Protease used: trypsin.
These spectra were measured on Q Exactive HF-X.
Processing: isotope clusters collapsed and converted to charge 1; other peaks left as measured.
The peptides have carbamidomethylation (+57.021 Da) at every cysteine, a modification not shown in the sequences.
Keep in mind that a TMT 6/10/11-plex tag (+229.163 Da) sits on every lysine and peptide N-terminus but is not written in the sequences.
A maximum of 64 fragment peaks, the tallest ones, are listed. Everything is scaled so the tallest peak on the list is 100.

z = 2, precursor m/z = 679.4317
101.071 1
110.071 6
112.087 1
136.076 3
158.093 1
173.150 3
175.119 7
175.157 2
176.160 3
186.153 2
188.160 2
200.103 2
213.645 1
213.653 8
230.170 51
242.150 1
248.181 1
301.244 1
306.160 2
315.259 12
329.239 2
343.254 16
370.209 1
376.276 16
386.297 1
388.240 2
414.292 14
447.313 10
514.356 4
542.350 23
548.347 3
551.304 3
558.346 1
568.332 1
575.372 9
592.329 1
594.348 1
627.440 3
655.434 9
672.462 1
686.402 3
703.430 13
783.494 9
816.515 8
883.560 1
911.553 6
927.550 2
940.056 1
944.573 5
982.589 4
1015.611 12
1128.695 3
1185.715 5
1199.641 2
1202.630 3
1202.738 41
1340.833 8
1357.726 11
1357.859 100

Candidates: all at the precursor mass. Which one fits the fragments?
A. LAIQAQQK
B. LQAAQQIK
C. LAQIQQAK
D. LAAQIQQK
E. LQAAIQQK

C; LAQIQQAK.

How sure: 0.99
Assignments: p = 1357.859; intact tag = 230.170; b3 = 542.350; y1 = 376.276; b1 = 343.254; b2 = 414.292; y4 = 703.430; a1 = 315.259; y7 = 1015.611; y2 = 447.313; y3 = 575.372; b4 = 655.434; b5 = 783.494; y5 = 816.515; b6 = 911.553; y6 = 944.573; a3 = 514.356; b7 = 982.589; y4-NH3 = 686.402; a4 = 627.440; y6-NH3 = 927.550; immonium Q = 101.071; a6 = 883.560; int QIQ = 370.209; a2 = 386.297; y3-NH3 = 558.346